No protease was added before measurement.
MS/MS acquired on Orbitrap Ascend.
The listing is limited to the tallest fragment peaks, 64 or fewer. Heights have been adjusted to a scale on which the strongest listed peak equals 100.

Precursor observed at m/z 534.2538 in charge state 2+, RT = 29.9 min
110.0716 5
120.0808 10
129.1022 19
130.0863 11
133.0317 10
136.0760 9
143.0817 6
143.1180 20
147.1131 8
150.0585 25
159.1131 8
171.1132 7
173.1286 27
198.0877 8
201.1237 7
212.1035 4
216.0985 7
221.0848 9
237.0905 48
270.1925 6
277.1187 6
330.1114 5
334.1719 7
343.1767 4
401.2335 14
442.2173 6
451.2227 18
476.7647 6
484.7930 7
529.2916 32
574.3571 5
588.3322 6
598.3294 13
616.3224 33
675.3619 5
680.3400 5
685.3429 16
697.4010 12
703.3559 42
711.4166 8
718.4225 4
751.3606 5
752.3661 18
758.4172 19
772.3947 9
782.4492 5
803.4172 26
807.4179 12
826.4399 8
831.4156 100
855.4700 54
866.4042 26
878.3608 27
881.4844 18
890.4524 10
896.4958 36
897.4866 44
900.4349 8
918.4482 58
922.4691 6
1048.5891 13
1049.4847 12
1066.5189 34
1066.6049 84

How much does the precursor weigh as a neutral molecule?
1066.493 Da = 2 × (m/z − 1.00728).

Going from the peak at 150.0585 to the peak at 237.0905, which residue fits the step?
Taking the difference yields 87.0320, in agreement with serine (S), residue mass 87.0320.

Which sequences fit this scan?
RIMQSSQSM
Posterior probability: 0.99
Close rivals: none found

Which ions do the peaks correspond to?
y_1 150.0585, y_2 237.0905, b_2 270.1925, b_6-18^2+ 343.1767, b_3 401.2335, b_4 529.2916, a_5 588.3322, b_5 616.3224, a_6 675.3619, b_6-18 685.3429, b_6 703.3559, a_7 803.4172, b_7 831.4156, a_8 890.4524, b_8-18 900.4349, b_8 918.4482

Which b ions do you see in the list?
b2, b3, b4, b5, b6, b7 and b8.

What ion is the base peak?
m/z 831.4156 represents b_7, namely the first 7 residues (RIMQSSQ), charge 1+.